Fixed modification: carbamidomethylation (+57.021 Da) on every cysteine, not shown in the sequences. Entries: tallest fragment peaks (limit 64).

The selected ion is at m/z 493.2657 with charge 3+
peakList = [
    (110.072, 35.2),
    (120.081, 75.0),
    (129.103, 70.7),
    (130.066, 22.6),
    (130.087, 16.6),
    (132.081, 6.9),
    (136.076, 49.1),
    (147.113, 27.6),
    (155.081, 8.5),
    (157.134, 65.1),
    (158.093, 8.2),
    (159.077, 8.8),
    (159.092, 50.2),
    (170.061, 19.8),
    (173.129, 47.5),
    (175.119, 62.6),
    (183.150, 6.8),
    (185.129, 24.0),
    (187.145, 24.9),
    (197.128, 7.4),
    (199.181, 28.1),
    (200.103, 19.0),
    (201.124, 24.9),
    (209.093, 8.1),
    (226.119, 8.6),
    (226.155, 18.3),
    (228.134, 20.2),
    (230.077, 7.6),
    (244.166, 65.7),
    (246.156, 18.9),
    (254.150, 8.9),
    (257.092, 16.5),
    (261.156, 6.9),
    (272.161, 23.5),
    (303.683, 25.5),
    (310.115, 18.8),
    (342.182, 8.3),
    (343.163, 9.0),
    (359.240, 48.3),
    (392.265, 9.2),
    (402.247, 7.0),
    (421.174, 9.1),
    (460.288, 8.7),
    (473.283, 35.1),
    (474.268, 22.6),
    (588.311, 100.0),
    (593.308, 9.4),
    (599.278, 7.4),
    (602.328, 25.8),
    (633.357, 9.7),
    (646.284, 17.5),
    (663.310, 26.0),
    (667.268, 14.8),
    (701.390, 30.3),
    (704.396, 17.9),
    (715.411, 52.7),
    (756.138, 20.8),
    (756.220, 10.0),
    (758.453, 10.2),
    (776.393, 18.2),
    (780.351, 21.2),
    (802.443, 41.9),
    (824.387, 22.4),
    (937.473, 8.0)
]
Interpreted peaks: y_1 (175.119); y_2 (246.156); y_3 (359.240); y_4 (474.268); y_5 (588.311); y_6 (701.390); b_5 (663.310); b_6 (776.393); y_1-NH3 (158.093); b_2-NH3 (226.119); b_5-NH3 (646.284); IND internal (343.163); YQE internal (421.174); immonium Y (136.076)
Candidates:
1. NKYQELINDIAR as its M+1 isotope: 90%
2. KWLGLGM(+15.99)ESTLAR: 5%
More than one sequence is compatible with the scan.
Elemental formula: C64H105N19O21
Measured neutral mass: 1476.775 Da (M+1 peak)
Order not fixed by the main ion series: N1-E5

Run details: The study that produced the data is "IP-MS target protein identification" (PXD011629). The sample: material: SDS-PAGE gel band of immunoprecipitate; treatment: immunoprecipitation with monoclonal antibody; extract: antibody pull-down, in-gel digest. Digestion: trypsin. Fragmentation mode: HCD.